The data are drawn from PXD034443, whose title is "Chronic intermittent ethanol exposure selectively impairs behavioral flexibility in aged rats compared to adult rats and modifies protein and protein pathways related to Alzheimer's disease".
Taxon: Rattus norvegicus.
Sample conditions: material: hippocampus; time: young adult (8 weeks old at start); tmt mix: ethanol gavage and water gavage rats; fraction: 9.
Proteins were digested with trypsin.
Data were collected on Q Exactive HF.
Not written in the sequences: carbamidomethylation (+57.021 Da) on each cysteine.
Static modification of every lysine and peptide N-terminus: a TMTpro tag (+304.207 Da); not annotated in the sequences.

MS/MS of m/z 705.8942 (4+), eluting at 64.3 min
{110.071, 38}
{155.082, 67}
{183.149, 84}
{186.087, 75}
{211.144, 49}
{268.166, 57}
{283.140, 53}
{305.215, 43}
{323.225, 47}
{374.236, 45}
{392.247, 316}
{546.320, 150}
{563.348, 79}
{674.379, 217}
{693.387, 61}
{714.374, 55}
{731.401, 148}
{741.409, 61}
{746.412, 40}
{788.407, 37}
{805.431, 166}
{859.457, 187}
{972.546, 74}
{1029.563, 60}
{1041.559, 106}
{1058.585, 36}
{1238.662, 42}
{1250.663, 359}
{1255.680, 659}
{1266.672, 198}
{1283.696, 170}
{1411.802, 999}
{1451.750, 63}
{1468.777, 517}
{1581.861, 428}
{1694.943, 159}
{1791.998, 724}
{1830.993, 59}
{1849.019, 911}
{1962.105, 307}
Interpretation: SPGQGQLGPLLGQPQPRPPPQGGPR, almost certain
Molecular formula: C118[13C]7H203N37[15N]2O35 | Calculated monoisotopic mass: 2819.5479 Da | Precursor mass error: -0.1 ppm | Cleavages seen: 13 of 24 | Protein match: Synapsin-3 (Syn3, O70441) | Position in protein: 418-442 | Precursor neutral mass: 2819.548 Da | Order not fixed by the main ion series: P2-G3, G12-Q13, P14-Q15, P16-R17, P18-R25
Annotated peaks:
y18: 1849.019
y17: 1791.998
y14: 1468.777
y15: 1581.861
b1: 392.247
y19: 1962.105
b4: 674.379
y12-NH3: 1266.672
b6: 859.457
y12: 1283.696
y8: 805.431
y16: 1694.943
b3: 546.320
b5: 731.401
y10-NH3: 1041.559
internal PL-CO: 183.149
internal GQ: 186.087
b7: 972.546
internal PG: 155.082
y14-NH3: 1451.750
b8: 1029.563
internal LGP: 268.166
b5-NH3: 714.374
internal PGQ: 283.140
internal PL: 211.144
intact tag: 305.215
y8-NH3: 788.407
y10: 1058.585